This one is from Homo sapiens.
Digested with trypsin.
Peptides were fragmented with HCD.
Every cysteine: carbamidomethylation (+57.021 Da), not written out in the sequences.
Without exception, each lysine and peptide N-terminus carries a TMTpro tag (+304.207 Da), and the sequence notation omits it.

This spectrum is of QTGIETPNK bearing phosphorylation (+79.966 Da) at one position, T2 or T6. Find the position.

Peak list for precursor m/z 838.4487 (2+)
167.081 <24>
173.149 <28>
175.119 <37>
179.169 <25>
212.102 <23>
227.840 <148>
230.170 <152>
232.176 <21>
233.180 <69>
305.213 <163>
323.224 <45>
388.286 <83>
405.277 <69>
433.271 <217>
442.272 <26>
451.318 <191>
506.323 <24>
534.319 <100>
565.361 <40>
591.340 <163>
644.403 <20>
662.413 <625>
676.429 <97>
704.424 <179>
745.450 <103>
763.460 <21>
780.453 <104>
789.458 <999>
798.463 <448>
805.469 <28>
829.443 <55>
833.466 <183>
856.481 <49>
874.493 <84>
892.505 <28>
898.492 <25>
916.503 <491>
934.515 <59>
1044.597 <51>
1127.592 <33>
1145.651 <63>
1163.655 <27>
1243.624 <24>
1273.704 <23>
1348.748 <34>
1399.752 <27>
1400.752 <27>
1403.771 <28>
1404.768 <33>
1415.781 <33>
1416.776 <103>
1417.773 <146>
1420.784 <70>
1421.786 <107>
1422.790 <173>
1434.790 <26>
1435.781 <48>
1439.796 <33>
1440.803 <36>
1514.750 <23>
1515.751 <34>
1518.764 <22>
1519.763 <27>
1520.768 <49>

The modified residue is T6: QTGIET[+79.9663]PNK. For b3 at 591.340, b4 at 704.424 and b5 at 833.466, T6 gives a match and placement on T2 gives none.

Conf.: 0.99
Labelled peaks: 212.102: internal PN, 305.213: intact tag, 405.277: a1, 433.271: b1, 451.318: y1, 506.323: a2, 534.319: b2, 565.361: y2, 591.340: b3, 644.403: y3-H2O, 662.413: y3, 676.429: a4, 704.424: b4, 745.450: y4-H3PO4, 789.458: parent-H3PO4++, 805.469: a5, 829.443: parent-H2O++, 833.466: b5, 874.493: y5-H3PO4, 916.503: b6-H3PO4, 1044.597: y7-H3PO4, 1127.592: b8-H3PO4, 1145.651: y8-H3PO4, 1243.624: y8